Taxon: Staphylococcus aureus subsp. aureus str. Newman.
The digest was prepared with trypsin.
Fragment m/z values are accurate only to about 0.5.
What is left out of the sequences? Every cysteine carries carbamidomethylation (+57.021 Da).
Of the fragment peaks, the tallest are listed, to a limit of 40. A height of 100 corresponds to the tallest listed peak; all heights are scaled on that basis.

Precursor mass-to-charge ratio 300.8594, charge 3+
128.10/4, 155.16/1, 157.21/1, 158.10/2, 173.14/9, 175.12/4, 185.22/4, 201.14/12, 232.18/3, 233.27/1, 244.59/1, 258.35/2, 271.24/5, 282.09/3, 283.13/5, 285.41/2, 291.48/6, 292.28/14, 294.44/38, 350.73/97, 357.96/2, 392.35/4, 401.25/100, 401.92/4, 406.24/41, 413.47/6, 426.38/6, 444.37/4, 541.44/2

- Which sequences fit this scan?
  {"VTIVHR(+10.01)R(+10.01)": "firm, 99%"}

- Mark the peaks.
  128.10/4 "?", 155.16/1 "?", 157.21/1 "?", 158.10/2 "?", 173.14/9 "a2", 175.12/4 "?", 185.22/4 "y1", 201.14/12 "b2", 232.18/3 "?", 233.27/1 "?", 244.59/1 "?", 258.35/2 "?", 271.24/5 "?", 282.09/3 "?", 283.13/5 "?", 285.41/2 "?", 291.48/6 "?", 292.28/14 "?", 294.44/38 "y4++", 350.73/97 "y5++", 357.96/2 "?", 392.35/4 "?", 401.25/100 "y6++", 401.92/4 "?", 406.24/41 "?", 413.47/6 "b4", 426.38/6 "?", 444.37/4 "?", 541.44/2 "?"